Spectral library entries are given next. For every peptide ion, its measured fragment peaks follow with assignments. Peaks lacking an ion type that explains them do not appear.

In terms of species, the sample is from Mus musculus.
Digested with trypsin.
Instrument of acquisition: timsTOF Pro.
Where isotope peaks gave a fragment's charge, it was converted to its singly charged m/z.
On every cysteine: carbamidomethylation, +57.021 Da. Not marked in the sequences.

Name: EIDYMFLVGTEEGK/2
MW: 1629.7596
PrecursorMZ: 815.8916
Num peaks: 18
215.136 51 a_2
340.147 184 b_3-H2O
358.158 63 b_3
462.218 64 y_4
493.228 67 a_4
503.213 354 b_4-H2O
521.231 130 b_4
563.268 64 y_5
620.291 638 y_6
634.252 121 b_5-H2O
652.260 62 b_5
719.358 568 y_7
799.323 127 b_6
832.450 490 y_8
912.420 85 b_7
979.514 999 y_9
1110.558 175 y_10
1388.663 60 y_12
Confidence in the match: very high, 99%

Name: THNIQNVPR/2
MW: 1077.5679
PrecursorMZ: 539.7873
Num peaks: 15
239.110 258 b_2
272.170 34 y_2
325.166 38 a_3
342.175 36 int QNV
353.151 45 b_3
480.753 207 y_8-NH3^2
531.274 40 precursor-NH3^2
596.312 22 y_5-NH3
613.340 168 y_5
708.341 49 b_6
726.419 319 y_6
789.399 33 b_7-H2O
823.436 23 y_7-NH3
840.463 999 y_7
977.517 148 y_8
Confidence in the match: very high, 99%

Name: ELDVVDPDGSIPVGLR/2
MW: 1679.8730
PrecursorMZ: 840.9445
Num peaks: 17
312.153 43 int VDP
340.147 117 b_3-H2O
345.227 97 y_3
358.158 328 b_3
411.223 105 int VVDP
429.232 102 a_4
457.225 322 b_4
541.344 303 y_5
556.296 89 b_5
563.296 124 y_11^2
654.430 85 y_6
671.323 136 b_6
798.484 121 y_8
1010.563 999 y_10
1122.527 46 b_11-H2O
1125.590 527 y_11
1224.660 320 y_12
Confidence in the match: very high, 99%